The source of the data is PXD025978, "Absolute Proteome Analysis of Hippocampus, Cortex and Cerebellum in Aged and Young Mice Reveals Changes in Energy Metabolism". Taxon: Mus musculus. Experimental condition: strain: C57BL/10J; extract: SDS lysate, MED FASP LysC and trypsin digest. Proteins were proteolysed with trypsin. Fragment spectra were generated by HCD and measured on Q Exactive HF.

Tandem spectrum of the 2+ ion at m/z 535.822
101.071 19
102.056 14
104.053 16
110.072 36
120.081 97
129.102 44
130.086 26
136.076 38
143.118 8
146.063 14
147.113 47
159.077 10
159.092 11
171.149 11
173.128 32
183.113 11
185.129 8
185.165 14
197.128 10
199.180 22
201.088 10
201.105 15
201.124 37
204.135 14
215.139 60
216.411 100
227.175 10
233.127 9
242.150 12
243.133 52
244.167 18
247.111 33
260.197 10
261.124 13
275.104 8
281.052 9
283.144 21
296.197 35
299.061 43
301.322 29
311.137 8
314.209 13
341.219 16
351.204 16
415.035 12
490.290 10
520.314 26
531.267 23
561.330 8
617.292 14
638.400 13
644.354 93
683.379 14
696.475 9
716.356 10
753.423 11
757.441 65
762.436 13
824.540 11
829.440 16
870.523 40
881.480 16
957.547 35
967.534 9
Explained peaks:
* 247.111 = y2
* 531.267 = y4
* 644.354 = y5
* 757.441 = y6
* 870.523 = y7
* 957.547 = y8
* 201.124 = b2
* 314.209 = b3
* 696.475 = b6
* 824.540 = b7
* 183.113 = b2-H2O
* 296.197 = b3-H2O
* 173.128 = a2
* 101.071 = immonium Q
* 104.053 = immonium M
Best candidate: LSLILRQPM (confidence 0.99)
Modifications: none
Elemental formula: C48H87N13O12S
Calculated mass: 1069.6318 Da
Explained intensity: 31%
Bond coverage: 7 of 8
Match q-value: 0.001
Protein: Elongation factor Tu, mitochondrial (Tufm, Q8BFR5)
Organism: Mus musculus
Cleavage: one end was not made by the enzyme